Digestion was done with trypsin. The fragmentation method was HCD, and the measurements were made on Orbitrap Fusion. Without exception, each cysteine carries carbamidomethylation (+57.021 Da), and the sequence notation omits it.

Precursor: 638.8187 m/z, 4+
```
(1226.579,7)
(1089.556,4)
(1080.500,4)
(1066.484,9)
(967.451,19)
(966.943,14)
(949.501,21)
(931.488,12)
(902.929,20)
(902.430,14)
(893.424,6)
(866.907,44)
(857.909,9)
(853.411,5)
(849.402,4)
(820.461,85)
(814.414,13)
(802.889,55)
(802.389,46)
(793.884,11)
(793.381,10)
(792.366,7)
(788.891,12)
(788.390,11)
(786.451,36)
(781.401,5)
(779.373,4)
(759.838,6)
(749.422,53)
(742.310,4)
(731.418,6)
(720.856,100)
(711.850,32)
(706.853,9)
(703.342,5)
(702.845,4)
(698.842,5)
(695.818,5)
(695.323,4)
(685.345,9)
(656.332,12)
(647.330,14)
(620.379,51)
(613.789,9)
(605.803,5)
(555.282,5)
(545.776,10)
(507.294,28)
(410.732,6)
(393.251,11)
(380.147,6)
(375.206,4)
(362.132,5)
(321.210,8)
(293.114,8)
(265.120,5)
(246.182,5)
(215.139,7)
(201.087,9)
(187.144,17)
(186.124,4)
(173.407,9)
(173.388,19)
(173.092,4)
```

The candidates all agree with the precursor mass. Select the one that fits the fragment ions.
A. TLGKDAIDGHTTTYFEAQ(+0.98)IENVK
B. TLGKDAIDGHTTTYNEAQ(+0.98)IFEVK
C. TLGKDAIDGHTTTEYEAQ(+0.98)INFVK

C, peptide TLGKDAIDGHTTTEYEAQ(+0.98)INFVK. Matched b and y ions by option: 6 for A, 5 for B and 18 for C.

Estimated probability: 0.99
Assignments: 246.18: y2, 393.25: y3, 507.29: y4, 620.38: y5, 749.42: y6, 820.46: y7, 410.73: y7^2, 949.50: y8, 215.14: b2, 555.28: b11^2, 605.80: b12^2, 656.33: b13^2, 720.86: b14^2, 802.39: b15^2, 866.91: b16^2, 902.43: b17^2, 966.94: b18^2, 1080.50: b20^2, 931.49: y8-H2O, 647.33: b13-H2O^2, 711.85: b14-H2O^2, 793.38: b15-H2O^2, 793.88: b15-NH3^2, 857.91: b16-H2O^2, 893.42: b17-H2O^2, 187.14: a2, 173.09: int(EA-CO), 186.12: int(GK), 201.09: int(EA), 265.12: int(EY-CO), 293.11: int(EY), 375.21: int(INF), 802.89: b15^2 M+1, 902.93: b17^2 M+1, 967.45: b18^2 M+1